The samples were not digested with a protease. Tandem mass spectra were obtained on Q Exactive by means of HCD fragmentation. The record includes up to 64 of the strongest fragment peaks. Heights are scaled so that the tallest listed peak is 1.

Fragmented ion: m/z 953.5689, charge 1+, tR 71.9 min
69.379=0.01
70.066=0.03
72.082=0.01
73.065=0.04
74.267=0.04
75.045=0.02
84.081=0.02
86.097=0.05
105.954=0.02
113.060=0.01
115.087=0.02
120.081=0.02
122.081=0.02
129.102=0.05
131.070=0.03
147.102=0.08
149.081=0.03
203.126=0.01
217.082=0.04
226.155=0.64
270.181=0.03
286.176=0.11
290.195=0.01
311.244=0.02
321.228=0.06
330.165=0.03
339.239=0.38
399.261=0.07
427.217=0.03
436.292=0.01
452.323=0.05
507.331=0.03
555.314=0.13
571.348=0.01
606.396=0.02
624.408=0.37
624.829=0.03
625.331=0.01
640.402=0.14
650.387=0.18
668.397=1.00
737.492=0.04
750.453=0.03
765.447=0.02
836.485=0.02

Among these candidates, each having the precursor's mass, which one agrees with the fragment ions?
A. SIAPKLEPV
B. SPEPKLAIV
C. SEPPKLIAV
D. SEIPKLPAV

Answer: D

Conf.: 99%
Assigned peaks: immonium P (70.066); immonium V (72.082); immonium K-NH3 (84.081); immonium L/I (86.097); b2 (217.082); internal PK (226.155); y3 (286.176); b3 (330.165); internal IPK (339.239); y4 (399.261); b4 (427.217); internal PKLP (436.292); internal IPKL (452.323); internal PKLPA (507.331); b5 (555.314); y6 (624.408); a6 (640.402); b6-H2O (650.387); b6 (668.397); y7 (737.492); b7 (765.447); b8 (836.485)